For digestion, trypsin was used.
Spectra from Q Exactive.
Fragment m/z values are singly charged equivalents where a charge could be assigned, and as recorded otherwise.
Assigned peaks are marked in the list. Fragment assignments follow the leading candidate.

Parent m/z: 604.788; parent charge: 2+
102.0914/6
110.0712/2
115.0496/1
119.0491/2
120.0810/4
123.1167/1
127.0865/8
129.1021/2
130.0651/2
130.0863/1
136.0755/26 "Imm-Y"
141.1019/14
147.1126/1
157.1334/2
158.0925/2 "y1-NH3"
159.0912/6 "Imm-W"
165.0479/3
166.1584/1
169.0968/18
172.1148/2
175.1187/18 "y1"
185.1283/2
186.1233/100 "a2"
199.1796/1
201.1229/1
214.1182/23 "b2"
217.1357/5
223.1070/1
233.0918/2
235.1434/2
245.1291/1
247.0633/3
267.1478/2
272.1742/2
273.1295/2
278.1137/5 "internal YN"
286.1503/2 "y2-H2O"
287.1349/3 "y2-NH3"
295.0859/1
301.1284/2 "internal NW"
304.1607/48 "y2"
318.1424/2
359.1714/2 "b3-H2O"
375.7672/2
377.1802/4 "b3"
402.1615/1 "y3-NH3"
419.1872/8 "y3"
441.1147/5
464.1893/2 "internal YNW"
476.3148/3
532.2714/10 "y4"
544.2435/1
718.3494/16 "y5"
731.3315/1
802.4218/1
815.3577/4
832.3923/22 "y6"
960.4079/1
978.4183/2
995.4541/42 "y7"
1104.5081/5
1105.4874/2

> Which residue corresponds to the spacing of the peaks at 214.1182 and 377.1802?
Delta = 163.0620; match: tyrosine (Y) (residue mass 163.0633).

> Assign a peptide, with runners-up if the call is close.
{"NVYNWIDER": "99%"}

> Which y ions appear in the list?
y1, y2, y3, y4, y5, y6 and y7.